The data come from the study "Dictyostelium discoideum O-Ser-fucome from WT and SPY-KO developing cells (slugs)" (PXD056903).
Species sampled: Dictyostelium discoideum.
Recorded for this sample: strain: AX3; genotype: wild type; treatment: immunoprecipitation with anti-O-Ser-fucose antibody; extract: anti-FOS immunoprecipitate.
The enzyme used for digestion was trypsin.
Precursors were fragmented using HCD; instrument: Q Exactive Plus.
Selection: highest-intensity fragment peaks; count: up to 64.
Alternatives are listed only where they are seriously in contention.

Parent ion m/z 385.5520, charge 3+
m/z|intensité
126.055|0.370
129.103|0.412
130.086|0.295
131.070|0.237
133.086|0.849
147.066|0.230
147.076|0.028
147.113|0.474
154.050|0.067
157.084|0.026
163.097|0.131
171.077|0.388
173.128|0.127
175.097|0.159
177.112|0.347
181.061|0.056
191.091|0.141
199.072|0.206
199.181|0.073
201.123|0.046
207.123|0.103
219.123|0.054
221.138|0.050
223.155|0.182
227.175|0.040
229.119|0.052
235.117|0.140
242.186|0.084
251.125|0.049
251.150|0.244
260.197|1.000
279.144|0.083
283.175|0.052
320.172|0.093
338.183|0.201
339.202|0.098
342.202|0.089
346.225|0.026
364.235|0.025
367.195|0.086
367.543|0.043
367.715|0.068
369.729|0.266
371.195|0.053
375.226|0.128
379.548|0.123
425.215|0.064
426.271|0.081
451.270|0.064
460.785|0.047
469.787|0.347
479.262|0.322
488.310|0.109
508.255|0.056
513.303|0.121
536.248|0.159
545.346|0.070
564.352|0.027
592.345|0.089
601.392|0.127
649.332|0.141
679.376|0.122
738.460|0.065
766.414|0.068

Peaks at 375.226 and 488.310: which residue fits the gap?
The two peaks differ by 113.084; this matches leucine or isoleucine (L/I), residue mass 113.084.

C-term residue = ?
K = lysine.

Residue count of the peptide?
10 residues long.

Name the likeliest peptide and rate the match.
ESSIHIIDIK, 0.99

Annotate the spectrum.
147.11 (y1); 260.20 (y2); 375.23 (y3); 488.31 (y4); 601.39 (y5); 369.73 (y6^2+); 426.27 (y7^2+); 469.79 (y8^2+); 513.30 (y9^2+); 129.10 (y1-H2O); 130.09 (y1-NH3); 242.19 (y2-H2O); 460.79 (y8-H2O^2+); 199.07 (b2-H2O); 536.25 (b5-H2O); 649.33 (b6-H2O); 379.55 (precursor-H2O^3+); 320.17 (SIH-H2O internal); 338.18 (SIH internal); 342.20 (IID internal); 364.24 (IHI internal); 425.22 (SSIH internal); 451.27 (SIHI internal); 479.26 (HIID internal)

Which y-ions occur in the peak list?
y1, y2, y3, y4, y5, y6, y7, y8 and y9.

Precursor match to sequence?
Theory gives m/z 385.5520; the error is then -0.1 ppm.